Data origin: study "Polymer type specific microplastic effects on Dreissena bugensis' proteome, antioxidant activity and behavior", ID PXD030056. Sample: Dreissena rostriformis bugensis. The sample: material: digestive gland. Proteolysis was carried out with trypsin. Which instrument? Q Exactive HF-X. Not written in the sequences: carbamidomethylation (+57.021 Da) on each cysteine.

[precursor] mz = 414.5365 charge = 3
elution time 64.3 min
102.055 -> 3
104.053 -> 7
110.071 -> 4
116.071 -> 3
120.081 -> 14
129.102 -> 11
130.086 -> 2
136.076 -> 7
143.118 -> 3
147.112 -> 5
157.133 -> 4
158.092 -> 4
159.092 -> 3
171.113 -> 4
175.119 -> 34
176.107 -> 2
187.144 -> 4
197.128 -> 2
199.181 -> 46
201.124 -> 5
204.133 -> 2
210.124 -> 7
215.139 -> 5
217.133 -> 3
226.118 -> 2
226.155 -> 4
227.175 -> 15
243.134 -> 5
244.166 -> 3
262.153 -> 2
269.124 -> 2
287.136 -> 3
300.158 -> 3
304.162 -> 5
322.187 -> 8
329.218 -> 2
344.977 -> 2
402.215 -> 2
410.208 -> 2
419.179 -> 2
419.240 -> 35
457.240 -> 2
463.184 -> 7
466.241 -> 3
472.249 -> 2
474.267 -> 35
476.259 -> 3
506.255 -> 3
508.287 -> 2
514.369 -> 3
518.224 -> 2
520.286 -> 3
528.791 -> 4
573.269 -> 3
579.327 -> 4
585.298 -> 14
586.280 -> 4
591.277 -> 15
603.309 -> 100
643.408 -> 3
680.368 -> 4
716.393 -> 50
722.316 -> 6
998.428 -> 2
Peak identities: 175.119 -> y1, 322.187 -> y2, 419.240 -> y3, 210.124 -> y3 2+, 520.286 -> y4, 226.155 -> b2, 591.277 -> b5, 722.316 -> b6, 158.092 -> y1-NH3, 402.215 -> y3-NH3, 573.269 -> b5-H2O, 287.136 -> b5-H2O 2+, 463.184 -> internal-PSYD, 104.053 -> imm. M, 120.081 -> imm. F, 136.076 -> imm. Y
Peptide candidates: {"KPSYDMTPFR": "99%"}
Mods: none
Intensity explained: 29%
Backbone bonds with an ion: 6 of 9
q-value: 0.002
Observed mass: 1240.588 Da
Residues the ladder does not order: K1-P2, S3-D5